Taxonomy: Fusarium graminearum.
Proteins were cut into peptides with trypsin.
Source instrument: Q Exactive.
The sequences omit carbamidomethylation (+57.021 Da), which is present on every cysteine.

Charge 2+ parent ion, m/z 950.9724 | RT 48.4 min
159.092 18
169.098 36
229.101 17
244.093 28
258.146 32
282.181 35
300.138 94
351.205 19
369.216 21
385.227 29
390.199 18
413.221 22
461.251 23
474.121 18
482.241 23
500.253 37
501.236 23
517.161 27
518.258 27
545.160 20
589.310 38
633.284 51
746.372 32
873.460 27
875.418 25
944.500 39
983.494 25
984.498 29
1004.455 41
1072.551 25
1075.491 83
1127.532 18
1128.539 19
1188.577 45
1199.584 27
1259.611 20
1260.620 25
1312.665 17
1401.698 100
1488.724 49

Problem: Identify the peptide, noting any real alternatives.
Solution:
* MPALSPTMQAGNIGAWQK - confident, 99%

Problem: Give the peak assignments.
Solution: y(3) at 461.251; y(5) at 589.310; y(8) at 873.460; y(9) at 944.500; y(10) at 1072.551; y(13) at 1401.698; y(14) at 1488.724; b(2) at 229.101; b(3) at 300.138; b(4) at 413.221; b(5) at 500.253; y(2)-NH3 at 258.146; b(5)-H2O at 482.241; a(4) at 385.227; internal PA at 169.098; internal PAL at 282.181; internal PALS at 369.216; imm(W) at 159.092

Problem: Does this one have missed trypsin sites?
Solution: No.

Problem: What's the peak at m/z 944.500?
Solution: m/z: 944.500 | Ion: y(9) | Description: the last 9 residues (AGNIGAWQK), charge 1+

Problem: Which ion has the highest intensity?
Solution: At m/z 1401.698: y(13), corresponding to the last 13 residues (PTMQAGNIGAWQK), charge 1+.